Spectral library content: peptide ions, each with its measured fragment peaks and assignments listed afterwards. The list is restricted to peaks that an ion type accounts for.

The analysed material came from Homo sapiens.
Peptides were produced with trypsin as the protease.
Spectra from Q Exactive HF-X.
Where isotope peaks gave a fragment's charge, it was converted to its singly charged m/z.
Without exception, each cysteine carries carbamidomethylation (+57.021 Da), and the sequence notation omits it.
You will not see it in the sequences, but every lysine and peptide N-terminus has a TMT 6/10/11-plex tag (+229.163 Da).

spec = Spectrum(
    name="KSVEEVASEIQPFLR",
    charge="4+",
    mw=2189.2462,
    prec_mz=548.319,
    peak_list={101.071: (7, "immonium Q"), 102.055: (9, "immonium E"), 120.081: (15, "immonium F"), 158.093: (3, "y1-NH3"), 175.119: (17, "y1"), 199.072: (3, "int SE-H2O"), 217.083: (4, "int SE"), 217.134: (6, "int PF-CO"), 230.171: (14, "whole tag"), 233.166: (3, "int FL-CO"), 242.150: (2, "int IQ"), 245.129: (7, "int PF"), 261.161: (1, "int FL"), 271.177: (5, "y2-NH3"), 288.204: (5, "y2"), 358.213: (2, "int PFL"), 418.246: (2, "y3-NH3"), 435.272: (7, "y3"), 515.298: (4, "y4-NH3"), 532.326: (64, "y4"), 643.358: (7, "y5-NH3"), 660.385: (11, "y5"), 674.462: (3, "b2"), 745.536: (5, "a3"), 773.469: (6, "y6"), 773.530: (6, "b3"), 874.578: (5, "a4"), 902.573: (24, "b4"), 1003.622: (23, "a5"), 1031.617: (100, "b5"), 1102.690: (16, "a6"), 1112.676: (2, "b6-H2O"), 1130.686: (57, "b6"), 1173.728: (3, "a7"), 1201.723: (51, "b7"), 1270.745: (41, "b8-H2O"), 1288.755: (25, "b8"), 1389.803: (6, "a9"), 1399.788: (18, "b9-H2O"), 1417.798: (20, "b9")}
)
How sure: almost certain